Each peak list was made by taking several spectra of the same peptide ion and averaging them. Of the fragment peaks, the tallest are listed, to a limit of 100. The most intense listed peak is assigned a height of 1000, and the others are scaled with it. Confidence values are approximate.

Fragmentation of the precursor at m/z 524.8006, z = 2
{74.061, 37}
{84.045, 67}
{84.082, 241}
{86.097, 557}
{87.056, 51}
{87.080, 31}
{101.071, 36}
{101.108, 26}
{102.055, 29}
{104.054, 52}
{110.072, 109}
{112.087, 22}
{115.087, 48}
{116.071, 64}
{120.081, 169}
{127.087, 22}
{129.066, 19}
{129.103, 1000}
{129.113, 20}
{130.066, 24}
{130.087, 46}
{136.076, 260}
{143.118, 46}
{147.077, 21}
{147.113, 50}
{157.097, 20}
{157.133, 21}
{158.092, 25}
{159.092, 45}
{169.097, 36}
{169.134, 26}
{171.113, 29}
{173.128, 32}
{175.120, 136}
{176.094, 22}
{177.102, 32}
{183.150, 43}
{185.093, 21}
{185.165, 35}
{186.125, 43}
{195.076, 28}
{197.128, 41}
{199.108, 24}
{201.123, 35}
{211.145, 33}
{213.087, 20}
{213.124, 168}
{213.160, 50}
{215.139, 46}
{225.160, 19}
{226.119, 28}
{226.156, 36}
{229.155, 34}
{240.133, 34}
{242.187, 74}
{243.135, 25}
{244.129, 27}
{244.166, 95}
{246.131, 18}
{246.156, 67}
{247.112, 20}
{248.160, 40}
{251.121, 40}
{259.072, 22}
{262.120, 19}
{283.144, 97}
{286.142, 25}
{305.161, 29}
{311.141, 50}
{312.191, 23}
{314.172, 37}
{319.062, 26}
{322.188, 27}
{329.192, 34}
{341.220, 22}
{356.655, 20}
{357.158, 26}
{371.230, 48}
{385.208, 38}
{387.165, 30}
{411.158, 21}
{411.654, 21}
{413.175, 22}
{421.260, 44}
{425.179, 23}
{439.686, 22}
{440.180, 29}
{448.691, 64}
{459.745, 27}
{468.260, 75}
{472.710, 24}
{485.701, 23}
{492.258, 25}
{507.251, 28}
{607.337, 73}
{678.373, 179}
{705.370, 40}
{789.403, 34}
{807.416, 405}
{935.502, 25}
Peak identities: {"y1": 175.120, "y2": 322.188, "y3": 421.260, "y4": 607.337, "y5": 678.373, "y6": 807.416, "y7^2": 468.260, "b2": 242.187, "b3": 371.230, "y1-NH3": 158.092, "y2-NH3": 305.161, "y6-H2O": 789.403, "y7-NH3^2": 459.745, "b2-NH3": 225.160, "b4-NH3^2": 213.124, "internal EAW": 387.165, "immonium E-H2O": 84.045, "immonium K-NH3": 84.082, "immonium L/I": 86.097, "immonium K": 101.108, "immonium E": 102.055, "immonium R-NH3": 112.087, "immonium F": 120.081, "immonium R": 129.113, "immonium W": 159.092}
Interpretation: LKEAWVFR
Probability correct: 99%
Close rivals: none
Calculated monoisotopic mass: 1047.5866 Da | Cleavages seen: 7 of 7 | Residues whose order the peaks leave open: none

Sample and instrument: Taxon: Escherichia coli. MS2 fragmentation method: HCD.